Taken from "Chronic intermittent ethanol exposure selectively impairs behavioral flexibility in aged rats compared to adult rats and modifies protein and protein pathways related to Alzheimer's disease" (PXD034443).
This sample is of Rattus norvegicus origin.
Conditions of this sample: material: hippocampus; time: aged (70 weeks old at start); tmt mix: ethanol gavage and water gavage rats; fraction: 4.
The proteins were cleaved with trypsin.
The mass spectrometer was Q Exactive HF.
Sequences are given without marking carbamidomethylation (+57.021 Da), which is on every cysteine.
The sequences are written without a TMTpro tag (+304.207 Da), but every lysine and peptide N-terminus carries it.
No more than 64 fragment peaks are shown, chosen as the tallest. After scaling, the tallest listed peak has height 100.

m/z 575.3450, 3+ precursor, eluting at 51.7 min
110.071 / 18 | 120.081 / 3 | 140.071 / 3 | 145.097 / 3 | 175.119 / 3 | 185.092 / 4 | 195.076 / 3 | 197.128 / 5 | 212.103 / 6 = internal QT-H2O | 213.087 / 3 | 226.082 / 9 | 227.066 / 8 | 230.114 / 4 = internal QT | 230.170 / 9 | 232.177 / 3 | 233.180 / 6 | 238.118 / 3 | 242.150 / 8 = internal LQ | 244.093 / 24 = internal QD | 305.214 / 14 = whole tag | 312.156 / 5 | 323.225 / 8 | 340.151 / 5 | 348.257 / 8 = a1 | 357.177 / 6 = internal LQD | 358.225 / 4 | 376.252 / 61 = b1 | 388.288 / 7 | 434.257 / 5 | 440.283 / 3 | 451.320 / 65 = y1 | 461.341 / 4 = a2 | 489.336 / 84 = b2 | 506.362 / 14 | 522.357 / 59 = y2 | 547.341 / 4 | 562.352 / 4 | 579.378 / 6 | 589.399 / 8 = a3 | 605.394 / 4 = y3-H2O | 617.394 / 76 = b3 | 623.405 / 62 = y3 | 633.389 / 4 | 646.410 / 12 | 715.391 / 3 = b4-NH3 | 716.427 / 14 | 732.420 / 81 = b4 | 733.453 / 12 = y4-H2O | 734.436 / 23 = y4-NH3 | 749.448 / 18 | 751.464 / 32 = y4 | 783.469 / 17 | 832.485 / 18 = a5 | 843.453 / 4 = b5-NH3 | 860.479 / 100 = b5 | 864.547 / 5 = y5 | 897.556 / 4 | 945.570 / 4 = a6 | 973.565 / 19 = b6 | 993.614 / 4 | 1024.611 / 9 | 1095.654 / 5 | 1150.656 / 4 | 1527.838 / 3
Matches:
- ALQDQIQTAK, probability 99%
Error: +0.4 ppm | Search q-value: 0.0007 | Protein: GRIP1 associated protein 1 (Gripap1, A0A8I5ZSM8) | Residues: 261-270 | Stretches of unproven order: none